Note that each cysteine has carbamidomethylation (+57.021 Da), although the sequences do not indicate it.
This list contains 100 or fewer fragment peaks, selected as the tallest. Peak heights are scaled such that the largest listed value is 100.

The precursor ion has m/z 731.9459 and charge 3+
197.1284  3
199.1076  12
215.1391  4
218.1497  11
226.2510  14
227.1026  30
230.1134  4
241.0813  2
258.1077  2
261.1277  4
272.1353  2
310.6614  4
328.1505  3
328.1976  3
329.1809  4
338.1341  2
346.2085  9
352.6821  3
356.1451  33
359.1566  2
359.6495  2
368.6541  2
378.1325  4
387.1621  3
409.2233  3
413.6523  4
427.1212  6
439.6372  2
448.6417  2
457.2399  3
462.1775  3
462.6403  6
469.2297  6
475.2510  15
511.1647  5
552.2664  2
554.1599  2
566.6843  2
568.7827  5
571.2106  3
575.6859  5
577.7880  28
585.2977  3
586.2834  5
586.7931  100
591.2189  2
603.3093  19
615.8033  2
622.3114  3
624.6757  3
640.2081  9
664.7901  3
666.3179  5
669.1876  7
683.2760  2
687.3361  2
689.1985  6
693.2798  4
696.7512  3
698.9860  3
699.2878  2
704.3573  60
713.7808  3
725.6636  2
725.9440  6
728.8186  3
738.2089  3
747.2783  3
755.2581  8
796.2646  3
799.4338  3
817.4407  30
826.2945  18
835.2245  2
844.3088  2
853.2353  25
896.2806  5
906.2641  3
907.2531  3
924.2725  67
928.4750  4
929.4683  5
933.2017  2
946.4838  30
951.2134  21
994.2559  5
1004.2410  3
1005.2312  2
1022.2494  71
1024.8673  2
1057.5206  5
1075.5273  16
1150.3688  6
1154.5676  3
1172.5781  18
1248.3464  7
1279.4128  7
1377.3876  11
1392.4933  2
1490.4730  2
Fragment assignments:
y2 +AK 218.1497
y3 +Q 346.2085
y4 +E 475.2510
y5 +Q 603.3093
y6 +T 704.3573
y6++ 352.6821
y7 +L 817.4407
y7++ 409.2233
y8 +E 946.4838
y9 +E 1075.5273
y10 +P 1172.5781
y10++ 586.7931
y11++ +A 622.3114
b2 +DR 272.1353
b3 +D 387.1621
b4 +S(ph) 554.1599
b5 +D 669.1876
b7 +S(ph)D 951.2134
b8 +A 1022.2494
b10 +PE 1248.3464
b10++ 624.6757
b11 +E 1377.3876
b11++ 689.1985
b12 +L 1490.4730
b13++ +T 796.2646
y3-H2O 328.1976
y3-NH3 329.1809
y4-H2O 457.2399
y5-H2O 585.2977
y5-NH3 586.2834
y6-NH3 687.3361
y7-H2O 799.4338
y8-H2O 928.4750
y9-H2O 1057.5206
y10-H2O 1154.5676
y10-H2O++ 577.7880
b5-H3PO4 571.2106
b6-H3PO4 738.2089
b7-H3PO4 853.2353
b7-H2O 933.2017
b7-H3PO4++ 427.1212
b8-H3PO4 924.2725
b8-H2O 1004.2410
b8-NH3 1005.2312
b8-H3PO4++ 462.6403
b9-H3PO4++ 511.1647
b10-H3PO4 1150.3688
b10-H3PO4++ 575.6859
b11-H3PO4 1279.4128
b11-H3PO4++ 640.2081
b12-H3PO4 1392.4933
b12-H3PO4++ 696.7512
b13-H3PO4++ 747.2783
a8 994.2559
parent-H3PO4+++ 699.2878
parent-H2O+++ 725.9440
int(LT-H2O) 197.1284
int(PE-CO) 199.1076
int(LT) 215.1391
int(PE) 227.1026
int(TQ) 230.1134
int(QE) 258.1077
int(PEE-H2O) 338.1341
int(PEE) 356.1451
int(TQE) 359.1566
int(PEEL) 469.2297
Proposed peptide: DRDS(ph)DS(ph)DAPEELTQEQAK
Confidence: 0.98
Modifications: phosphorylation on S4 and phosphorylation on S6
Molecular formula: C80H130N24O44P2
Calculated mass: 2192.8148 Da
Explained intensity: 86%
From protein: Uncharacterized protein (At4g37090, A0A5S9XZC8)
Protein positions: 6-23
Organism: Arabidopsis thaliana

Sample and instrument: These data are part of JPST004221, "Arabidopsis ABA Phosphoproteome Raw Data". Species sampled: Arabidopsis thaliana. Recorded for this sample: strain: Col-0; genotype: wild type; material: root; treatment: abscisic acid (ABA); dose: 50 µM; time: 0 min; extract: phosphopeptide enrichment (HAMMOC). The digestion used trypsin. Instrument: Q Exactive; fragmentation: HCD.